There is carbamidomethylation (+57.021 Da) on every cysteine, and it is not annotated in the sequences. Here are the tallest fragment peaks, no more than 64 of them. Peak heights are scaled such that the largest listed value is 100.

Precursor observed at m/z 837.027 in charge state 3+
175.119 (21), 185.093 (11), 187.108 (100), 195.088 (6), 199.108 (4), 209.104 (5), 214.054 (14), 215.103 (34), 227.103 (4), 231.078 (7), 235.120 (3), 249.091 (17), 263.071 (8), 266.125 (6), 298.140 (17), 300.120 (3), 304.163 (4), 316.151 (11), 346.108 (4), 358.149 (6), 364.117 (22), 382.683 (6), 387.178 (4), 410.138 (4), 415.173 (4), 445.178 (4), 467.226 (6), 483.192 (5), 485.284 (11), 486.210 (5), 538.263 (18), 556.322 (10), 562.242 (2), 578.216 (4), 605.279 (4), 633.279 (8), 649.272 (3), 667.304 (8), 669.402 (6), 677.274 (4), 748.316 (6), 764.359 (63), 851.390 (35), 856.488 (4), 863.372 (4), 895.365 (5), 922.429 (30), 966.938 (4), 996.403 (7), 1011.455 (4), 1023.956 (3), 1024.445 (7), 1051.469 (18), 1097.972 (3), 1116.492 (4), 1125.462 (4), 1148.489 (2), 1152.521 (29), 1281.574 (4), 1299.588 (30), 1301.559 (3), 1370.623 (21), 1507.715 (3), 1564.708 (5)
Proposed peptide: DVTM[+15.9949]DFGYGHAFTEASPEAYER (confidence 0.99)
Molecular formula: C110H153N27O39S | Theoretical neutral mass: 2508.0540 Da | Cleavages seen: 17 of 21 | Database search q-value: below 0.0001
Annotated peaks: 175.119 y1, 185.093 internal SP, 187.108 a2, 195.088 internal GH, 199.108 internal PE-CO, 209.104 internal HA, 215.103 b2, 227.103 internal PE, 231.078 internal TM[+15.9949]-H2O, 249.091 internal TM[+15.9949], 263.071 internal M[+15.9949]D, 266.125 internal GHA, 298.140 b3-H2O, 304.163 y2, 316.151 b3, 346.108 internal TM[+15.9949]D-H2O, 364.117 internal TM[+15.9949]D, 382.683 y6++, 410.138 internal M[+15.9949]DF, 415.173 internal GYGH, 445.178 b4-H2O, 467.226 y3, 483.192 internal DFGY, 538.263 y4, 578.216 b5, 667.304 y5, 764.359 y6, 851.390 y7, 922.429 y8, 1023.956 y18++, 1051.469 y9, 1152.521 y10, 1281.574 y11-H2O, 1299.588 y11, 1370.623 y12, 1564.708 y14

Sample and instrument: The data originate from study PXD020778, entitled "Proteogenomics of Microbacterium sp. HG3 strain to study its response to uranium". The sample analysed here came from Microbacterium sp. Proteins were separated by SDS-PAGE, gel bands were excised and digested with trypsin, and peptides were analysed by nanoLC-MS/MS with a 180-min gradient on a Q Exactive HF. Recorded for this sample: strain: HG3. The protein sample was treated with trypsin for digestion. The instrument used was Q Exactive HF.